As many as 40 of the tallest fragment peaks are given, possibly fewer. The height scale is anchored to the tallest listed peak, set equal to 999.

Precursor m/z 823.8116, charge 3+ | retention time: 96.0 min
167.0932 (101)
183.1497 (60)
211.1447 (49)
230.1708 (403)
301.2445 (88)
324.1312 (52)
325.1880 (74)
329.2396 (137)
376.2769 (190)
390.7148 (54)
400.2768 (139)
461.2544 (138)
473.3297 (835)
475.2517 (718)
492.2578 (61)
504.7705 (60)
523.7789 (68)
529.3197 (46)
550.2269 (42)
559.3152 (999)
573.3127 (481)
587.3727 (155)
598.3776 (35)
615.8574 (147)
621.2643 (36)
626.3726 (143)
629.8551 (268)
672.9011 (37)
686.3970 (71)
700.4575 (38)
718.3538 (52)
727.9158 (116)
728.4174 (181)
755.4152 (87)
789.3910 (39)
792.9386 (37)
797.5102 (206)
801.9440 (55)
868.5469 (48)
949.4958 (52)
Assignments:
* 376.2769 = y1
* 473.3297 = y2
* 587.3727 = y3
* 700.4575 = y4
* 797.5102 = y5
* 868.5469 = y6
* 329.2396 = b1
* 400.2768 = b2
* 626.3726 = b4
* 755.4152 = b5
* 949.4958 = b6
* 475.2517 = b6++
* 523.7789 = b7++
* 573.3127 = b8++
* 629.8551 = b9++
* 686.3970 = b10++
* 727.9158 = b11-H2O++
* 301.2445 = a1
* 598.3776 = a4
* 183.1497 = PL-CO internal
* 211.1447 = PL internal
* 324.1312 = EH(cam) internal
* 325.1880 = PLN internal
* 550.2269 = PEEH(cam) internal
* 230.1708 = intact tag
* 728.4174 = b11-H2O++ isotope
Top candidate: (tmt)-VAPEEH(cam)PVLLTEAPLNPK(tmt)
Assignment confidence: 0.90
Mods: a TMT 6/10/11-plex tag on the N-terminus, carbamidomethylation on H6 and a TMT 6/10/11-plex tag on K18 | Error: +3.4 ppm | Bonds covered: 15 of 17 | Residues whose order the peaks leave open: P3-E4, T11-E12

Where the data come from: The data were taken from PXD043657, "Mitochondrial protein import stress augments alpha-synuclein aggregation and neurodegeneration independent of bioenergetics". This one is from Mus musculus. Sample details: material: spinal cord, Triton X-100 insoluble fraction; extract: 0.5% Triton X-100 insoluble fraction. The protease here was trypsin. Acquisition was done on Orbitrap Fusion Lumos.